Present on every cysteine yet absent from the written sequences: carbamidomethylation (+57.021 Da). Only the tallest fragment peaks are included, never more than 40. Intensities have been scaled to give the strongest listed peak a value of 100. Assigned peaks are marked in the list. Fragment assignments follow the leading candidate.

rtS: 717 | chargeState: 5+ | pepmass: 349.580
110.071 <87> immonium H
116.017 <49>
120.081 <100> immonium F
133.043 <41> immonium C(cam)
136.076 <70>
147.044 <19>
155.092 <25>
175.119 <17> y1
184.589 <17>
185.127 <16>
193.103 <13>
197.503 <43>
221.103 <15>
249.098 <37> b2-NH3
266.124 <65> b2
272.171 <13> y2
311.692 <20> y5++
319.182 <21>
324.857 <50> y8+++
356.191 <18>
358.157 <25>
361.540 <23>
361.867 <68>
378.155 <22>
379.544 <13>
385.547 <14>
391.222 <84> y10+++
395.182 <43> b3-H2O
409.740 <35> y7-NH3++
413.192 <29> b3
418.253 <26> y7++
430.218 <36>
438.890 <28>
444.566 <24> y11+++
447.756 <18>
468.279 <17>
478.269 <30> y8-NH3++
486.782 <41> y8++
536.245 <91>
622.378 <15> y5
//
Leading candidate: HQFCAQHGRPPRPR
Assignment confidence: 0.99
Mods: only the fixed ones | Chemical formula: C74H114N30O18S | Intensity explained: 53% | Source protein: Ubiquitin-like modifier-activating enzyme 1 (UBA1, P22314) | Protein positions: 337-350 | Taxon: Homo sapiens | Observed mass: 1742.864 Da | Residues whose order the peaks leave open: H1-Q2, A5-Q6, G8-R9, P10-R12

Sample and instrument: The sample comes from Homo sapiens. Recorded for this sample: strain: HEK293; material: cells; method: SILAC labelling; fraction: 13. Spectra were acquired by HCD fragmentation.